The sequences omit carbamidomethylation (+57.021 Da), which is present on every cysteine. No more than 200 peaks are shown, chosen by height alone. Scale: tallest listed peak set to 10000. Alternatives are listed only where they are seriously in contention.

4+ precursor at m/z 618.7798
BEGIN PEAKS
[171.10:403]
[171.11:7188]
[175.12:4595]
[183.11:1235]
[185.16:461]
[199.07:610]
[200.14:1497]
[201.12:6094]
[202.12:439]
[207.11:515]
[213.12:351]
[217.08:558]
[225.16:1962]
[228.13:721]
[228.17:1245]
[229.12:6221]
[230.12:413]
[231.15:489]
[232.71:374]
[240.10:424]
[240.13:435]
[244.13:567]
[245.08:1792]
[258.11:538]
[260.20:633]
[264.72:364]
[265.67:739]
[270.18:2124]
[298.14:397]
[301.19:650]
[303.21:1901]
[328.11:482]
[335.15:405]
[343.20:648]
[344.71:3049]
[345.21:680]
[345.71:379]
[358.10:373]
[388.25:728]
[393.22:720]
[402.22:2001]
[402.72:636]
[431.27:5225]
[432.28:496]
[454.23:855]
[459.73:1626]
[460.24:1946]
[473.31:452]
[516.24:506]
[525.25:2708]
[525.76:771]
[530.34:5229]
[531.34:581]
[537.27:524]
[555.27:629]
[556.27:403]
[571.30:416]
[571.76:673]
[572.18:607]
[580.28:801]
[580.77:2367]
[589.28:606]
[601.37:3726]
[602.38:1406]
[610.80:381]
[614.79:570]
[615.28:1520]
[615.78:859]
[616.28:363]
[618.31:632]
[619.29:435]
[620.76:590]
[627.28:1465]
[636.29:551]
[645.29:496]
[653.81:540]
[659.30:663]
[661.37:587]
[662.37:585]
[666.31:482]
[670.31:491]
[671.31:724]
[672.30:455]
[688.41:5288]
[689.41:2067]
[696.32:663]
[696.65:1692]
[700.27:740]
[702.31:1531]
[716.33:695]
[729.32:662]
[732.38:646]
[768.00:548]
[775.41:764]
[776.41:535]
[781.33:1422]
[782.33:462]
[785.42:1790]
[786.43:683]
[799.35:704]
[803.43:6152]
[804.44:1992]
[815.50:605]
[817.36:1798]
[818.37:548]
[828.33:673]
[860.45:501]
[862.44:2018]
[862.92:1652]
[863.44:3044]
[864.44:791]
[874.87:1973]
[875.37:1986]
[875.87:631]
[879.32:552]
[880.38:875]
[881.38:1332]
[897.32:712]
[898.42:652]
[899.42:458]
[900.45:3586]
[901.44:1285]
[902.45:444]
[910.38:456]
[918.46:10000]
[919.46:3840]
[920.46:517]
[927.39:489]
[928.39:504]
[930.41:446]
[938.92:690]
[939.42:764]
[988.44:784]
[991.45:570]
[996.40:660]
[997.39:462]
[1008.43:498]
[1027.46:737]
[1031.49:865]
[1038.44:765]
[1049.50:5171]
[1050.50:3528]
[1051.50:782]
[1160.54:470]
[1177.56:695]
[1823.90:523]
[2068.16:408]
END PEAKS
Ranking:
1. GLVEVKDT[+79.9663]EDEQMDDSAVQKR - 0.99
Elemental formula: C97H163N28O43PS
Cleavages seen: 12 of 20
Measured neutral mass: 2471.090 Da
Residues the ladder does not order: G1-L2, E4-E11
Peaks accounted for:
  171.11 b2
  175.12 y1
  200.14 VQ-CO internal
  201.12 VE-CO internal
  202.12 VE-CO internal iso1
  217.08 ED-CO internal
  228.13 VQ internal
  228.17 VK internal
  229.12 VE internal
  230.12 VE internal iso1
  240.10 EQ-H2O internal
  244.13 KD internal
  245.08 ED internal
  258.11 EQ internal
  265.67 y4^2
  270.18 b3
  301.19 y5^2
  303.21 y2
  343.20 VKD internal
  344.71 y6^2
  345.21 y6^2 iso1
  345.71 y6^2 iso2
  393.22 y7-H2O^2
  402.22 y7^2
  402.72 y7^2 iso1
  431.27 y3
  432.28 y3 iso1
  459.73 y8^2
  516.24 y9-H2O^2
  525.25 y9^2
  525.76 y9^2 iso1
  530.34 y4
  531.34 y4 iso1
  580.28 y10-H2O^2
  580.77 y10-NH3^2
  589.28 y10^2
  601.37 y5
  602.38 y5 iso1
  645.29 y11-NH3^2
  688.41 y6
  689.41 y6 iso1
  702.31 y12-H2O^2
  768.00 y19^3
  785.42 y7-H2O
  786.43 y7-H2O iso1
  803.43 y7
  804.44 y7 iso1
  817.36 y14-H3PO4^2
  874.87 y15-H3PO4^2
  875.37 y15-H3PO4^2 iso1
  875.87 y15-H3PO4^2 iso2
  900.45 y8-H2O
  901.44 y8-H2O iso1
  902.45 y8-H2O iso2
  918.46 y8
  919.46 y8 iso1
  920.46 y8 iso2
  938.92 y16-H3PO4^2
  939.42 y16-H3PO4^2 iso1
  988.44 y17-H3PO4^2
  1031.49 y9-H2O
  1049.50 y9
  1050.50 y9 iso1
  1051.50 y9 iso2
  1160.54 y10-NH3
  1177.56 y10

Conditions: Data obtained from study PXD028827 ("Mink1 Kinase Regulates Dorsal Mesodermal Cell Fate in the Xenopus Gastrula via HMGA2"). The sample was sourced from Xenopus tropicalis. Acquired on LTQ Orbitrap Elite.